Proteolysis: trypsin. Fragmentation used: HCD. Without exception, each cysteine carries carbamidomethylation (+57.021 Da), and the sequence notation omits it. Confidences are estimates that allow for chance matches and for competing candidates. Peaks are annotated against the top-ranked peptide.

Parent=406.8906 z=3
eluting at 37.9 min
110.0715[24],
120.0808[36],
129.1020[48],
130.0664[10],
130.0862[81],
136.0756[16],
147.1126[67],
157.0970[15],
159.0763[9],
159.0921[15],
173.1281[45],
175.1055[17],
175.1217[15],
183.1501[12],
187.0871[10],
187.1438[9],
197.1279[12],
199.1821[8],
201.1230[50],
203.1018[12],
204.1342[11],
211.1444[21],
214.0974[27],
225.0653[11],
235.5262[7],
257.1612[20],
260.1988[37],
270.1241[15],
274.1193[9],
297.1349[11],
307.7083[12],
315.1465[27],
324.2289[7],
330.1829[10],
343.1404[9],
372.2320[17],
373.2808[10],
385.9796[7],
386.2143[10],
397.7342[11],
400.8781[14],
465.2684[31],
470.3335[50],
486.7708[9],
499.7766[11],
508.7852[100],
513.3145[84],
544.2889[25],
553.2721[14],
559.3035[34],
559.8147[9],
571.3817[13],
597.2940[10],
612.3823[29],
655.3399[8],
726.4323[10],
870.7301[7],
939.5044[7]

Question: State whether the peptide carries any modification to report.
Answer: No, there is none to report.

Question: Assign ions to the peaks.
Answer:
175.12	y1
307.71	y5++
372.23	y6++
465.27	y7++
508.79	y8++
559.30	y9++
203.10	b2
726.43	y6-NH3
499.78	y8-H2O++
175.11	a2
159.09	imm. W

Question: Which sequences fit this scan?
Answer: {"TTSWELGRLR": "very strong, 99%"}

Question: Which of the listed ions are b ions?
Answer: b2.

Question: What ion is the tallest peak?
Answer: The peak at m/z 508.7852 comes from y8++, that is, the last 8 residues (SWELGRLR), charge 2+.

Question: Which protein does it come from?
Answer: Alanyl-tRNA editing protein Aarsd1 (Aarsd1, Q3THG9, Mus musculus), residues 127 to 136 (shared; other genes: 1).

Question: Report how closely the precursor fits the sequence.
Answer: Error in ppm: -1.4 (calculated m/z 406.8912).